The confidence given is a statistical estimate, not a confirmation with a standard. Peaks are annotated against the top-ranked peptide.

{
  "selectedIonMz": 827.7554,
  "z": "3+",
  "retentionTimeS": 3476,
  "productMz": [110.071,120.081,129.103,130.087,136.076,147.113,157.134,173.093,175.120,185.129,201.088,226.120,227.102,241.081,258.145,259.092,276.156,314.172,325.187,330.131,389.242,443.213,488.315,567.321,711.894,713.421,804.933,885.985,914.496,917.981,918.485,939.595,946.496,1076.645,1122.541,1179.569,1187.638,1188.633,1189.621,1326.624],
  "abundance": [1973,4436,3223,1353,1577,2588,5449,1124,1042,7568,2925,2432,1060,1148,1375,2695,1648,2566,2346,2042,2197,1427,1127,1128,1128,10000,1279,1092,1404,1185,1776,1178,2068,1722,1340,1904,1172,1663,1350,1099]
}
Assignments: 147.11 (y1 +K), 276.16 (y2 +E), 389.24 (y3 +L), 488.32 (y4 +V), 713.42 (y6 +PQ), 939.60 (y8 +II), 1076.65 (y9 +H), 711.89 (y12^2 +AM(ox)Q), 804.93 (y13^2 +W), 917.98 (y15^2 +PE), 946.50 (y16^2 +G), 185.13 (b2 +LA), 314.17 (b3 +E), 443.21 (b4 +E), 129.10 (y1-18), 130.09 (y1-17), 258.15 (y2-18), 885.99 (y15-64^2), 914.50 (y16-64^2), 157.13 (a2), 173.09 (int. AE-28), 201.09 (int. AE), 226.12 (int. PQ), 227.10 (int. PE), 241.08 (int. EE-18), 259.09 (int. EE), 325.19 (int. PQV), 330.13 (int. AEE), 110.07 (Imm-H), 120.08 (Imm-F), 918.49 (y15^2 iso1)
ID: LAEEFGPEWAM(ox)QHIIPQVLEK
Certainty: 99%
Modifications: oxidation on M11
Chemical formula: C114H173N27O33S
Precursor error: +1.4 ppm
Intensity explained: 86%
Cleavages seen: 14 of 20
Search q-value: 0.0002
Precursor neutral mass: 2480.244 Da
Residues the ladder does not order: L1-A2, P7-E8, A10-Q12, P16-Q17

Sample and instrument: The sample originates from Triticum aestivum. Sample conditions: material: protoplasts; genotype: transient expression of TaSGT1-GFP; treatment: bait TaSGT1-GFP; time: 16 h after transfection; extract: immunoprecipitation eluate. The proteins were cleaved with trypsin. MS/MS fragmentation: HCD.